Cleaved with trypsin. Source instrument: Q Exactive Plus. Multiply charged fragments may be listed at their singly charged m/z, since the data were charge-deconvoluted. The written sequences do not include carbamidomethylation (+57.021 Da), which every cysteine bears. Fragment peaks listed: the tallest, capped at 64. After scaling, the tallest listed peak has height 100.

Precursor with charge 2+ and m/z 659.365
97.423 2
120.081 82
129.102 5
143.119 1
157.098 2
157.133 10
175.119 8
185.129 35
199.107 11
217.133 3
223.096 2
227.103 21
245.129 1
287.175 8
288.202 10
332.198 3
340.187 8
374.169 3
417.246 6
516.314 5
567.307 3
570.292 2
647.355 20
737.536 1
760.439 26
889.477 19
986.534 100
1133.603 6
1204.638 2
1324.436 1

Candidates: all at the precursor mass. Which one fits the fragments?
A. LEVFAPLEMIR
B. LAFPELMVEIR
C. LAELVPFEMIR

B: LAFPELMVEIR. b and y ions that find a matching peak: 3 for A, 13 for B and 6 for C.

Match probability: 99%
Peak assignments: [(986.534, "y8+"), (120.081, "Imm-F"), (185.129, "b2+"), (760.439, "y6+"), (227.103, "internal PE"), (647.355, "y5+"), (889.477, "y7+"), (199.107, "internal PE-CO"), (288.202, "y2+"), (157.133, "a2+"), (340.187, "internal PEL"), (175.119, "y1+"), (417.246, "y3+"), (1133.603, "y9+"), (516.314, "y4+"), (217.133, "internal FP-CO"), (374.169, "internal FPE"), (567.307, "y9++"), (332.198, "b3+"), (1204.638, "y10+"), (570.292, "internal PELMV"), (245.129, "internal FP")]